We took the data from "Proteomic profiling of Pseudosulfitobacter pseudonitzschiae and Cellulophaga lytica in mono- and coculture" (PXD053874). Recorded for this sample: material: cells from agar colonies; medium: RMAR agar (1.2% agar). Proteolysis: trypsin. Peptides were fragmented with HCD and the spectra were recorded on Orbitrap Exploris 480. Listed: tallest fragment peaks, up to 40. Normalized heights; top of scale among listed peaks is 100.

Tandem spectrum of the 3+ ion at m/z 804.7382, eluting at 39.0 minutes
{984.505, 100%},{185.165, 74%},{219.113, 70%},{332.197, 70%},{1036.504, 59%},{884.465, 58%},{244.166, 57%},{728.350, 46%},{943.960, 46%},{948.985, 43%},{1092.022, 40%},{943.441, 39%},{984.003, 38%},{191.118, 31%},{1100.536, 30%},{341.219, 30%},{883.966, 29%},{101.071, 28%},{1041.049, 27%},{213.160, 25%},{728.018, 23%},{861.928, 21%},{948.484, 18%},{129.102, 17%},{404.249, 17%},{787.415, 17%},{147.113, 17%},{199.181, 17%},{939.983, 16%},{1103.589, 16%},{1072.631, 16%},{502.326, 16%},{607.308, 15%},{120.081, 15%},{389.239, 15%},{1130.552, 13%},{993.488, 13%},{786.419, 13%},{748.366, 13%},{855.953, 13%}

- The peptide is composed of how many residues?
  It contains 20 residues.

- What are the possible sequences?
  VIQWYNLLHDHGITDFSEPK, high, 99%

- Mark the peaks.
  101.071 = Imm-Q; 120.081 = Imm-F; 129.102 = y1-H2O; 147.113 = y1; 185.165 = a2; 213.160 = b2; 244.166 = y2; 341.219 = b3; 607.308 = y5; 748.366 = y13++; 786.419 = b13-H2O++; 861.928 = y15++; 993.488 = y9; 1036.504 = y17++; 1092.022 = y18-NH3++; 1100.536 = y18++; 1130.552 = y10

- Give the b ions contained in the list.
  b2 and b3.